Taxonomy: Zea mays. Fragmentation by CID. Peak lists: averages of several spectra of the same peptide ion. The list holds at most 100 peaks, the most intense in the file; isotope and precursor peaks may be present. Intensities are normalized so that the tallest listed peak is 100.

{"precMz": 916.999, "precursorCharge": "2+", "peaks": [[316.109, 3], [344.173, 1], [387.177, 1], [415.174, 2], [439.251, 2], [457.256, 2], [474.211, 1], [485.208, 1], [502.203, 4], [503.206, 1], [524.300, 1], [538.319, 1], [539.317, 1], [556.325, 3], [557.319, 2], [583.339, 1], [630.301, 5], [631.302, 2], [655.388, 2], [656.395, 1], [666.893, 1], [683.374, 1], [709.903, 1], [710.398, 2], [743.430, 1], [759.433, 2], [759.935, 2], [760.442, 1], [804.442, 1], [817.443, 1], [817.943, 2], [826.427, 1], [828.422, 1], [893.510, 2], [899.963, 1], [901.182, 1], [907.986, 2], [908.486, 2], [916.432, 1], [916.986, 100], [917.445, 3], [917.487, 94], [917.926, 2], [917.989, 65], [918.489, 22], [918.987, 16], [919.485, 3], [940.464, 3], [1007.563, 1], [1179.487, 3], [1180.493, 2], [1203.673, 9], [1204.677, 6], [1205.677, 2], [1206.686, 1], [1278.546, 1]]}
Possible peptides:
  AEDVSKPVNPITFLFR (good)
PTMs: none
Monoisotopic mass: 1831.9832 Da
Backbone bonds with an ion: 7 of 15
Fragment assignments: 683.374 y5; 893.510 y7; 1007.563 y8; 1203.673 y10; 709.903 y12^2; 759.433 y13^2; 316.109 b3; 415.174 b4; 502.203 b5; 630.301 b6; 826.427 b8; 940.464 b9; 387.177 a4; 474.211 a5; 907.986 precursor-18^2; 916.986 precursor^2; 503.206 b5 isotope; 631.302 b6 isotope; 710.398 y12^2 isotope; 759.935 y13^2 isotope; 760.442 y13^2 2nd isotope; 908.486 precursor-18^2 isotope; 917.487 precursor^2 isotope; 917.989 precursor^2 2nd isotope; 918.489 precursor^2 3rd isotope; 1204.677 y10 isotope; 1205.677 y10 2nd isotope; 1206.686 y10 3rd isotope